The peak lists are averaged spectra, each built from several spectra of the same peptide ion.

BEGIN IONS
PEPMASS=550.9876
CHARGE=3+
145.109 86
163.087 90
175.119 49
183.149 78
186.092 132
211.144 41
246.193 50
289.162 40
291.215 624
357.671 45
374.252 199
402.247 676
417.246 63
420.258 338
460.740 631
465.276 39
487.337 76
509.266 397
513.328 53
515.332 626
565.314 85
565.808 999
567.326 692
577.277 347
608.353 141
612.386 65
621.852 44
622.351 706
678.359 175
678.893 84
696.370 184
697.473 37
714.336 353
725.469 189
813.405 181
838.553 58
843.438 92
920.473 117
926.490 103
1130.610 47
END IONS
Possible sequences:
1) [+144.1021]-SGILPILVHC[+57.0215]LER - near certain, 99%
Modified residues: an iTRAQ 4-plex tag on the N-terminus and carbamidomethylation on C10
Chemical formula: C71[13C]3H127N20[15N]O19S
Calculated monoisotopic mass: 1649.9409 Da
Bond coverage: 10 of 12
Assignments: 145.109 [tag ion], 175.119 [y1], 289.162 [b2], 357.671 [y5++], 374.252 [a3], 402.247 [b3], 417.246 [y3], 487.337 [a4], 515.332 [b4], 577.277 [y4], 612.386 [b5], 697.473 [a6], 714.336 [y5], 725.469 [b6], 813.405 [y6], 838.553 [b7], 926.490 [y7]

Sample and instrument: Species sampled: Plasmodium falciparum. Fragmentation type: HCD.